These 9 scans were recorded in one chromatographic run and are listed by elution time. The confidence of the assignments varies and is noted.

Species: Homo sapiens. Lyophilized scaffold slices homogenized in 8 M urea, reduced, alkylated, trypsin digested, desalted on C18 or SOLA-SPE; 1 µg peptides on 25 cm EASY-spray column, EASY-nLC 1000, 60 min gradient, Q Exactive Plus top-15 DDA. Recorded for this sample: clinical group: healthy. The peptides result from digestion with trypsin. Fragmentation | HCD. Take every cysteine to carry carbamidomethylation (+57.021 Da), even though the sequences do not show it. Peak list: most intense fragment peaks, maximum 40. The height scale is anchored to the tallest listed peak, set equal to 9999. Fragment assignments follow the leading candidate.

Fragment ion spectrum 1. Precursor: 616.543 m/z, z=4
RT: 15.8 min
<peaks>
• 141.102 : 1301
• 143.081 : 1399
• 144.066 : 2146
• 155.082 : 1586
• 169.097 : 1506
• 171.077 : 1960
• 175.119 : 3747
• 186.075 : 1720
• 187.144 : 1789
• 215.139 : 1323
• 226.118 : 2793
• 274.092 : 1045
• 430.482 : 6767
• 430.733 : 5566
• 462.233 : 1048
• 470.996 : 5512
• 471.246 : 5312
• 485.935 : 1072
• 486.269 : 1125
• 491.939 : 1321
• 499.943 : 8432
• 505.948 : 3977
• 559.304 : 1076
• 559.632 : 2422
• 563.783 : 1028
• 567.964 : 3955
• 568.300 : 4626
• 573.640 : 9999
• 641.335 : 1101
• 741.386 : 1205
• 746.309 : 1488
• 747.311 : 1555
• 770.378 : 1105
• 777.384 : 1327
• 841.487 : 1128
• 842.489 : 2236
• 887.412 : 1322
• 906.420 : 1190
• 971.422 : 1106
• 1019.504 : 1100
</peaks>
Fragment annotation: nothing assigned
Interpretation: no confident match
Neutral mass: 2462.143 Da

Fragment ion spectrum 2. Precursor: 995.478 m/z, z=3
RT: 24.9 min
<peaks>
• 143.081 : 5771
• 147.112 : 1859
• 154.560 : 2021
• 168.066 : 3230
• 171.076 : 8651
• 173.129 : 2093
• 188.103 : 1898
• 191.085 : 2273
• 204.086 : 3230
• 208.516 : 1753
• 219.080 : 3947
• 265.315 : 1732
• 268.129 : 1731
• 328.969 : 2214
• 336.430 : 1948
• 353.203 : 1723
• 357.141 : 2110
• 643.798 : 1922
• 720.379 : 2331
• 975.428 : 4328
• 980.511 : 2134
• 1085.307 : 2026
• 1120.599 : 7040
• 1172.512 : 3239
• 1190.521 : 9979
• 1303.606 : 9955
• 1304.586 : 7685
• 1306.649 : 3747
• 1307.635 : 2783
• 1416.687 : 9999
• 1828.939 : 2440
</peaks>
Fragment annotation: nothing assigned
Interpretation: unknown
Neutral mass: 2983.412 Da

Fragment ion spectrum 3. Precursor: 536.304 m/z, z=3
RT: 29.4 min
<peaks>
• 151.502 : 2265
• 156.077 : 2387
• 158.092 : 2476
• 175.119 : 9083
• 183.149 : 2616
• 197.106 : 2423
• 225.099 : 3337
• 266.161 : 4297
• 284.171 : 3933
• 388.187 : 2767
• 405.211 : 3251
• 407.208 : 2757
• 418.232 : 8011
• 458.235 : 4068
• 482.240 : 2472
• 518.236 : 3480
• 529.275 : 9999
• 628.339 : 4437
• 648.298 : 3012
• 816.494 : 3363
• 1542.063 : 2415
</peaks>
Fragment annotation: y2-H2O = 266.161; y2 = 284.171; int IQY = 405.211; y4 = 458.235; y5 = 529.275; y6 = 628.339; b7 = 816.494
Interpretation: KVIQYLAYVASSHK
Posterior probability: 90%
PTMs: none | Matched intensity: 40% | Backbone bonds with an ion: 5 of 13 | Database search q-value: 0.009 | Neutral mass: 1605.890 Da

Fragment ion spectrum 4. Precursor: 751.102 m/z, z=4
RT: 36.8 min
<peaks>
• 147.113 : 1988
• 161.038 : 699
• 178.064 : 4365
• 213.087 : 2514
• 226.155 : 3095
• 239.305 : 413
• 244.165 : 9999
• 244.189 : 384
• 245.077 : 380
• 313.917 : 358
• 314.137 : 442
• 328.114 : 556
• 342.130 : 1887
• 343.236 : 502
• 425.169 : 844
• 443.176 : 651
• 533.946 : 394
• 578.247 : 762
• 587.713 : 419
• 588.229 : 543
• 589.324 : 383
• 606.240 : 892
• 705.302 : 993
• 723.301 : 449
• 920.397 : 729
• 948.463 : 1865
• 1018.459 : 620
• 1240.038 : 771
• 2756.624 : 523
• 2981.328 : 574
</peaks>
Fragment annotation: nothing assigned
Interpretation: unknown
Neutral mass: 3000.379 Da

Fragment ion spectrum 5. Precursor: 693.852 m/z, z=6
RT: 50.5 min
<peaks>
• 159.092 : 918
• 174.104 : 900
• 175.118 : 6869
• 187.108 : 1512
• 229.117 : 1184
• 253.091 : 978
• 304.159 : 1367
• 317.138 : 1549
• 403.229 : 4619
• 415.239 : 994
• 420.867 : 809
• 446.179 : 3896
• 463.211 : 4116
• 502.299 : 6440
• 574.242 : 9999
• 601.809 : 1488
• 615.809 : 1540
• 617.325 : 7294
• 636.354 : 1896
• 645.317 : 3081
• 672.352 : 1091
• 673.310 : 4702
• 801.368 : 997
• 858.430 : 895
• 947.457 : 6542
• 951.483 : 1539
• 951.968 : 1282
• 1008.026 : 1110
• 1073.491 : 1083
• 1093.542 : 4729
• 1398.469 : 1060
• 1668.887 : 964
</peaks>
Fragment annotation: imm W = 159.092; y1 = 175.118; int LD = 229.117; int DH = 253.091; y2 = 304.159; b2 = 317.138; y3 = 403.229; y7^2 = 415.239; b3 = 446.179; y4 = 502.299; b4 = 574.242; y5 = 617.325; y11^2 = 636.354; a5 = 645.317; y17^3 = 672.352; b5 = 673.310; b6 = 801.368; y15^2 = 858.430; b15^2 = 947.457; y16^2 = 951.483; y17^2 = 1008.026
Interpretation: RCEQVQPGYFRPFLDHLIWEAEDTRGQVLDVVER
Posterior probability: 90%
PTMs: only the fixed ones | Matched intensity: 78% | Backbone bonds with an ion: 16 of 33 | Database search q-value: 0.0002 | Neutral mass: 4157.068 Da

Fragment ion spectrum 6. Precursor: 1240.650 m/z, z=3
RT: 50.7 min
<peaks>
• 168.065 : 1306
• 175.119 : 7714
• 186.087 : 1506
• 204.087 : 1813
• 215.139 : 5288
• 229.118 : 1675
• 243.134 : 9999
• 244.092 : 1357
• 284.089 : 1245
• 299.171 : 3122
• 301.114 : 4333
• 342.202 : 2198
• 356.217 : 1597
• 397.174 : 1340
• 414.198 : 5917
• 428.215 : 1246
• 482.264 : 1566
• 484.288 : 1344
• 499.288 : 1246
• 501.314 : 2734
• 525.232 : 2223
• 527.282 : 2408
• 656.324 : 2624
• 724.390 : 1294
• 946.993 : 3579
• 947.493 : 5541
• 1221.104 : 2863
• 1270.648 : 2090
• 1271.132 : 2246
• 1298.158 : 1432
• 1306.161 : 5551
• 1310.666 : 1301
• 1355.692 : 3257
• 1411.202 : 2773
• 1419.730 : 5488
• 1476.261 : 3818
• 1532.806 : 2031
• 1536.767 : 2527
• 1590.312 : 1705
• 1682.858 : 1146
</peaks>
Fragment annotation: y1 = 175.119; int GQ = 186.087; a2 = 215.139; int DL = 229.118; b2 = 243.134; int QD = 244.092; int IGQ = 299.171; int GQD = 301.114; int DLI = 342.202; b3 = 356.217; int IGQD = 414.198; int EIGQ = 428.215; y4-NH3 = 484.288; y4 = 501.314; b6 = 656.324; y15^2 = 946.993; y15^2 iso1 = 947.493; y20^2 = 1221.104; y21^2 = 1270.648; y22^2 = 1306.161; y10 = 1310.666; y23^2 = 1355.692; y24-NH3^2 = 1411.202; y24^2 = 1419.730; y25^2 = 1476.261; y26^2 = 1532.806; y12 = 1536.767; y27^2 = 1590.312; y29^2 = 1682.858
Interpretation: LEIGQDLIQVAVAQYADTVRPEFYFNTHPTKR
Posterior probability: 90%
PTMs: none | Matched intensity: 84% | Backbone bonds with an ion: 15 of 31 | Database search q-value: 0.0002 | Neutral mass: 3718.928 Da

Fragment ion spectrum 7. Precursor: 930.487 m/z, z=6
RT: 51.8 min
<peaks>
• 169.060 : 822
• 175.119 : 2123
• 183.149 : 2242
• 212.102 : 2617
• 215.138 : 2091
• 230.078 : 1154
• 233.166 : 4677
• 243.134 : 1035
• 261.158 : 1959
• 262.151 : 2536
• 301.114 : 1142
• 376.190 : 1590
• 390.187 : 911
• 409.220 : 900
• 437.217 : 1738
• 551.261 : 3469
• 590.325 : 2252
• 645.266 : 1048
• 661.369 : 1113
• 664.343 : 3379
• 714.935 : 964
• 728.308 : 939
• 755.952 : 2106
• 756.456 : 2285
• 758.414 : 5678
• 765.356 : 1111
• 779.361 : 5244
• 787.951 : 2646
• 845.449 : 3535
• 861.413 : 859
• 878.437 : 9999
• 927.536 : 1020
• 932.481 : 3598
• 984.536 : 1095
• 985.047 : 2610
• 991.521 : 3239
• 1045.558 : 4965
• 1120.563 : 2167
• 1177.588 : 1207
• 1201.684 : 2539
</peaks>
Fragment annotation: nothing assigned
Interpretation: no confident match
Neutral mass: 5576.878 Da

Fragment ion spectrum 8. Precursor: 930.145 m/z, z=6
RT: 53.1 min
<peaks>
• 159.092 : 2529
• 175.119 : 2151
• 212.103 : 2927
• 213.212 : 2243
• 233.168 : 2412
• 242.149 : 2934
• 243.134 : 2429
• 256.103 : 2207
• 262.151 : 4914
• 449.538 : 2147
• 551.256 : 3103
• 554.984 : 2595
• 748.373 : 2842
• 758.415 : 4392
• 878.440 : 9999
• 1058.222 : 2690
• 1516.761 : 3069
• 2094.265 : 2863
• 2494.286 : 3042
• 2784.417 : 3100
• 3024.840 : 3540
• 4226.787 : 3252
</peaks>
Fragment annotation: nothing assigned
Interpretation: no peptide assigned
Neutral mass: 5574.826 Da

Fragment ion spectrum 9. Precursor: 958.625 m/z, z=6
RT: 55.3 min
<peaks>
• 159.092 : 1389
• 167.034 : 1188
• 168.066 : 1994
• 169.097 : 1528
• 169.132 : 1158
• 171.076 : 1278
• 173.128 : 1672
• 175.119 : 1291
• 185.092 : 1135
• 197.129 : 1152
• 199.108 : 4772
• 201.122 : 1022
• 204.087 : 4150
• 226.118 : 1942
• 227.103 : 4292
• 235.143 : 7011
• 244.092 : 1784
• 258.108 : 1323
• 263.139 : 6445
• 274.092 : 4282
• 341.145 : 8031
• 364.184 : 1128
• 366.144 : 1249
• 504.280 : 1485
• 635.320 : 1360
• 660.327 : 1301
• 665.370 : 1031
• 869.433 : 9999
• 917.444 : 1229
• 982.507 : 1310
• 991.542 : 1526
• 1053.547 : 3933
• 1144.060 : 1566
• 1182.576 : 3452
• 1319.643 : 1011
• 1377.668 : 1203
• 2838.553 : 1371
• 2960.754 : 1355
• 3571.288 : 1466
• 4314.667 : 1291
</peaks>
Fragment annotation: nothing assigned
Interpretation: no reliable match
Neutral mass: 5745.706 Da